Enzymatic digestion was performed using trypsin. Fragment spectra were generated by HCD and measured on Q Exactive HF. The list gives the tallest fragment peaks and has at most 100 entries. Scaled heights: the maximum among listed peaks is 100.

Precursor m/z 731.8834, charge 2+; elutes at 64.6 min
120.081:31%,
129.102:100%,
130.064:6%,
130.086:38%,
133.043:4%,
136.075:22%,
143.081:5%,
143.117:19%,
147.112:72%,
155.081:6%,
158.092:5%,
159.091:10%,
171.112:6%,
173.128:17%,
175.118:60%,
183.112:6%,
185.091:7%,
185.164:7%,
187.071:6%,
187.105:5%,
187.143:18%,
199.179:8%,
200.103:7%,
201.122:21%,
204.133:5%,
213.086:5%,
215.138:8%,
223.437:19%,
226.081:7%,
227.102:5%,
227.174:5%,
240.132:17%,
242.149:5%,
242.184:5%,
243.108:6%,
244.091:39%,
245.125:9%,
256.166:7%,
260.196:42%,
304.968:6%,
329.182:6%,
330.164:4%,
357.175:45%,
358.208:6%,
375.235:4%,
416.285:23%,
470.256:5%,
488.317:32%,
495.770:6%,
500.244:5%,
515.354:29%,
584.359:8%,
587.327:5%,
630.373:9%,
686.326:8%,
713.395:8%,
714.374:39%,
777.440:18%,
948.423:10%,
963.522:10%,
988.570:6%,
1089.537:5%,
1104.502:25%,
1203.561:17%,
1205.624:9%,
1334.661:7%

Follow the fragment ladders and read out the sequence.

Neutral mass 1461.752 Da (precursor m/z 731.8834, 2+).

y ions in order from the C-terminus, measured from water plus a proton (19.018):
y1 147.112: +128.094 = K
y2 260.196: +113.084 = L/I
y? 416.285: +156.089 = a gap consistent with R, or G + V
y? 515.354: +99.069 = V
y? 630.373: +115.019 = D
y? 777.440: +147.067 = F
y? 963.522: +186.082 = W
y? 1205.624: +242.102 = a gap consistent with N + Q
y? 1334.661: +129.037 = E
The whole peptide (MH+) lies 128.10 above the last y ion, matching K

Reading from the N-terminal end, the b series starts at a proton (1.007):
b? 500.244: +499.237 = unidentified residues
b? 686.326: +186.082 = W
b? 948.423: +262.097 = a gap consistent with D + F, or M + M
b? 1104.502: +156.079 = a gap consistent with G + V
b? 1203.561: +99.059 = V
Last b ion to MH+ minus water: 241.19 = a gap consistent with K + L/I

Given the precursor mass, the b ion at 1104.502 and the y ion at 416.285 break bonds that are 57.02 apart: G

The steps fix KE[242.102 Da]WFDVGVLK, where a mass stands for residues that they leave open. L stands for leucine or isoleucine, which have the same mass.

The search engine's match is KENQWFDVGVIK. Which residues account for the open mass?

- NQ: calculated 242.102, observed 242.102
Total: 1461.762 Da calculated, 1461.752 Da from the precursor.

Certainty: 0.99
Ion assignments: 129.102 = y1-H2O, 147.112 = y1, 260.196 = y2, 130.086 = y1-NH3, 120.081 = immonium F, 515.354 = y5, 1104.502 = b9, 416.285 = y4, 777.440 = y7, 1203.561 = b10, 240.132 = b2-H2O, 963.522 = y8, 159.091 = immonium W, 948.423 = b7, 1205.624 = y10, 630.373 = y6, 686.326 = b5, 256.166 = int VGV, 1334.661 = y11, 242.184 = y2-H2O, 500.244 = b4